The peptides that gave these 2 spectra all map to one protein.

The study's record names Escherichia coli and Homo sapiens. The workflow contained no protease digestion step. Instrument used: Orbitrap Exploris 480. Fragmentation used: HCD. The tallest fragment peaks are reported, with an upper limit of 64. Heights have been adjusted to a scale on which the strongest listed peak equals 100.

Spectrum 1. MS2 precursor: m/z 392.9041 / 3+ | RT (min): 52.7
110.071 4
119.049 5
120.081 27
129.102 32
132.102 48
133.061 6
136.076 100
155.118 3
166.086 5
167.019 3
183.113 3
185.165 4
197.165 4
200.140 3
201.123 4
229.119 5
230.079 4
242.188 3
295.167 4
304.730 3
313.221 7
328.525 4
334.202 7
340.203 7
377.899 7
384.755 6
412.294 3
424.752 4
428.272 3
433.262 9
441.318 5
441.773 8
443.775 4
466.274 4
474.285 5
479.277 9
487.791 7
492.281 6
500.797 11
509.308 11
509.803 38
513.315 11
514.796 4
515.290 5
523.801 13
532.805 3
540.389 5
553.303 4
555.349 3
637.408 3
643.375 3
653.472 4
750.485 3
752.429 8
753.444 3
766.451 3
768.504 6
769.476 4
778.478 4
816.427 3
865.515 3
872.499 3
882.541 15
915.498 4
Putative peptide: KALKVLDNYL
Confidence: confident
Alternatives: none close
Peak labels:
132.102  y_1
136.076  immonium Y
183.113  b_2-NH3
200.140  b_2
201.123  internal LD-CO
229.119  internal LD
230.079  internal DN
242.188  internal LK
295.167  y_2
313.221  b_3
384.755  b_7 2+
412.294  internal ALKV
433.262  b_8-NH3 2+
441.318  b_4
441.773  b_8 2+
514.796  b_9-NH3 2+
540.389  b_5
653.472  b_6
750.485  b_7-H2O
768.504  b_7
865.515  b_8-NH3
882.541  b_8

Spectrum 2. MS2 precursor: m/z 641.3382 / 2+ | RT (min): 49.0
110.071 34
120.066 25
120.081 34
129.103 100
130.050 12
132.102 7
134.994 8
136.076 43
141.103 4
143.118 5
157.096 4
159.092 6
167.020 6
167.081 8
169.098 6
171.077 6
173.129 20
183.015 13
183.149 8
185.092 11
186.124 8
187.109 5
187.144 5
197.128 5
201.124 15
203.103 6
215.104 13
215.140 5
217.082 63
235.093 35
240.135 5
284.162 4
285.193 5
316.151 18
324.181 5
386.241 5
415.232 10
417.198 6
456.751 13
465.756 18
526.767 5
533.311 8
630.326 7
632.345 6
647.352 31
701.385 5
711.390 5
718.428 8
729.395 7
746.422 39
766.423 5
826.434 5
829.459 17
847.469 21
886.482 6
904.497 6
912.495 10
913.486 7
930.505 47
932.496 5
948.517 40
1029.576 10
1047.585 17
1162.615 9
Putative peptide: KGVTFNVTTVDT
Confidence: confident
Alternatives: none close
Peak labels:
120.066  y_1
120.081  immonium F
129.103  internal GV-CO
157.096  internal GV
169.098  b_2-NH3
173.129  internal VT-CO
185.092  internal TT-H2O
186.124  b_2
187.109  internal VD-CO
201.124  internal VT
203.103  internal TT
215.104  internal VD
217.082  y_2-H2O
235.093  y_2
285.193  b_3
316.151  y_3-H2O
324.181  b_6 2+
386.241  b_4
415.232  b_8-H2O 2+
417.198  y_4-H2O
465.756  b_9-H2O 2+
533.311  b_5
630.326  b_6-NH3
647.352  b_6
718.428  a_7
729.395  b_7-NH3
746.422  b_7
829.459  b_8-H2O
847.469  b_8
930.505  b_9-H2O
948.517  b_9
1029.576  b_10-H2O
1047.585  b_10
1162.615  b_11

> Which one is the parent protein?
Chloride intracellular channel protein 1 (CLIC1, O00299, Homo sapiens).

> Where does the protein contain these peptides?
KGVTFNVTTVDT (37-48), KALKVLDNYL (135-144).

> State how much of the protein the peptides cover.
Of the 241 residues in the protein, the peptides cover 22, or 9%.